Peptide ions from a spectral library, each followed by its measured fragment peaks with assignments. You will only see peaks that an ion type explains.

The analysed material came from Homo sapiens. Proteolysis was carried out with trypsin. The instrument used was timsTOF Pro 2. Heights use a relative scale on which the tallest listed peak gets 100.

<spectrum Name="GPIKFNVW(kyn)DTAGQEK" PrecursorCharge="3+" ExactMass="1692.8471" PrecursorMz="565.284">
<mass>258.145 268.162 320.676 461.236 532.268 633.317 639.349 657.375 730.324 739.422 748.342 756.438 938.423 1061.539 1539.801</mass>
<ab>5 6 5 17 54 74 9 47 28 14 100 60 18 7 38</ab>
<ion>"y2-H2O" "b3" "b6-NH3 2+" "y4" "y5" "y6" "b6-H2O" "b6" "y7-H2O" "b7-NH3" "y7" "b7" "y8" "b9" "y13"</ion>
</spectrum>
Probability correct: 90%